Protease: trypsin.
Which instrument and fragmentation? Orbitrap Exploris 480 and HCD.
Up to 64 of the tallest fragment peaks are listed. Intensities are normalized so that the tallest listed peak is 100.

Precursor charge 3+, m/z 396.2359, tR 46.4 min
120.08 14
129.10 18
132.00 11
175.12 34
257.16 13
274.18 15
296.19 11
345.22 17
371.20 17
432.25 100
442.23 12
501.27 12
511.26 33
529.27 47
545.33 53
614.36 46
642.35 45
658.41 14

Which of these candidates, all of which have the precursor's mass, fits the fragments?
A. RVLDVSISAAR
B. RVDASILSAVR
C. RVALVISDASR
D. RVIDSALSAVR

Choice B, RVDASILSAVR. Number of matched b and y ions: 1 for A, 8 for B, 1 for C and 5 for D.

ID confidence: very high
Annotation: b2-17^2 at 120.08; y1 at 175.12; y2-17 at 257.16; y2 at 274.18; y3 at 345.22; b3 at 371.20; y4 at 432.25; b4 at 442.23; a5 at 501.27; b5-18 at 511.26; b5 at 529.27; y5 at 545.33; b6 at 642.35; y6 at 658.41